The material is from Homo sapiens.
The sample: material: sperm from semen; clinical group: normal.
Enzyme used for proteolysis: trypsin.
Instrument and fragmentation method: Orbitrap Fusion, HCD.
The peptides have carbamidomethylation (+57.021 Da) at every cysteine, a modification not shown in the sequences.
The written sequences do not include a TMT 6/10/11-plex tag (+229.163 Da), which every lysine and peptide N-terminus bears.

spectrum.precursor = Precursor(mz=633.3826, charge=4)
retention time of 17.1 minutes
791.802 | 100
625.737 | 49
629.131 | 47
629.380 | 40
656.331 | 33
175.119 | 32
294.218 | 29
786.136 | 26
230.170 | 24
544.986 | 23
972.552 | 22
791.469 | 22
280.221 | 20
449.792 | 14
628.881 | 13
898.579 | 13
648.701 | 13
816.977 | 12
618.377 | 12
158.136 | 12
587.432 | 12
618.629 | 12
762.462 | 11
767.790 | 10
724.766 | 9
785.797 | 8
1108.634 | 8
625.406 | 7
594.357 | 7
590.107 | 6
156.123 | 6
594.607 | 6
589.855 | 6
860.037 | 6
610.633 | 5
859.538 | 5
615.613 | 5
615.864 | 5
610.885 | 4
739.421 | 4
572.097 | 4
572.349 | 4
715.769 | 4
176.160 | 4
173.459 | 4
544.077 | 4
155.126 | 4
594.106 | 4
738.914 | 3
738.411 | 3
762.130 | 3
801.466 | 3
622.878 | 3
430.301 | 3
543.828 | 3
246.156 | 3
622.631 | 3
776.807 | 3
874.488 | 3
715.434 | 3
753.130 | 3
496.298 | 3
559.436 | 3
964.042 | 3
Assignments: y1 +R 175.119, y2 +A 246.156, y4 +HL 496.298, y5 +C 656.331, y9++ 816.977, y9+++ 544.986, y10++ +D 874.488, y12++ +PV 972.552, y12+++ 648.701, b1 +K 587.432, b1++ 294.218, b4 +PVD 898.579, b4++ 449.792, b8+++ 625.737, b10+++ +CH 724.766, b11+++ +L 762.462, b12+++ +A 786.136, y12-NH3++ 964.042, a1 559.436, p-H2O++++ 628.881, p-NH3++++ 629.131, whole tag 230.170, p-NH3++++ isotope 629.380
Proposed peptide: KPVDKFKDCHLAR
Estimated probability: 99%
Modified residues: only the fixed ones | Share of listed intensity explained: 56% | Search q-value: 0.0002 | Source protein: Lactotransferrin (LTF, P02788) | Organism: Homo sapiens | Neutral mass: 2529.501 Da | Residues the ladder does not order: P2-V3, K5-D8